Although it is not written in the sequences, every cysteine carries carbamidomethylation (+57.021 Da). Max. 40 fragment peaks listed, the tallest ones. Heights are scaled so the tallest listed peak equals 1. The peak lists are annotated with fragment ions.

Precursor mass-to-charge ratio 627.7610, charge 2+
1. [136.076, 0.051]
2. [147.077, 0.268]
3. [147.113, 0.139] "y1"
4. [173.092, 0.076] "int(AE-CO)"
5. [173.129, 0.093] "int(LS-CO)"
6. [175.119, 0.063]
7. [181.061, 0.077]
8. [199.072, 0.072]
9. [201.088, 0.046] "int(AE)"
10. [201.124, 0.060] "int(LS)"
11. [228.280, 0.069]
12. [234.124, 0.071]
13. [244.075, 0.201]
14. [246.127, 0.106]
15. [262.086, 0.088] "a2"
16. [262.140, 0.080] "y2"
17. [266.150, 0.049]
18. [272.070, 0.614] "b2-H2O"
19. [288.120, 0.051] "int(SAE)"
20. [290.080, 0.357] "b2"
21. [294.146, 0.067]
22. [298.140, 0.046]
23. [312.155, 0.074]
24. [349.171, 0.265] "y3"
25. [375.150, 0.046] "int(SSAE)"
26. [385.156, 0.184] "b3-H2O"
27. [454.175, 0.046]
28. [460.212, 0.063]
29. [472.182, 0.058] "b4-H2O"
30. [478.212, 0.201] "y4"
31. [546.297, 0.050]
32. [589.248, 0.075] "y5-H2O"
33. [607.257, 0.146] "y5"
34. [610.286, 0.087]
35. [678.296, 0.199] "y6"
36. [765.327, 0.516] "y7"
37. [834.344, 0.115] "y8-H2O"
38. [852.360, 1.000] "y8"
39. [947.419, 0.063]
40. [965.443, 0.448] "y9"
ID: ECLSSAEESDK - confident, 99%
PTMs: only the fixed ones; Theoretical neutral mass: 1253.5082 Da; Matched intensity: 76%; Bond coverage: 9 of 10; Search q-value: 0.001; Taxon: Bombyx mori; Measured neutral mass: 1253.507 Da; Order not fixed by the main ion series: E1-C2

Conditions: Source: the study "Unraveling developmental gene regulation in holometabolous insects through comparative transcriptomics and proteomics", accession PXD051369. Source organism: Bombyx mori. Sample conditions: material: whole animal; time: egg, freshly laid (white); stage: egg. The digestion used trypsin. Fragmentation was carried out by HCD, with Orbitrap Exploris 480 as the instrument.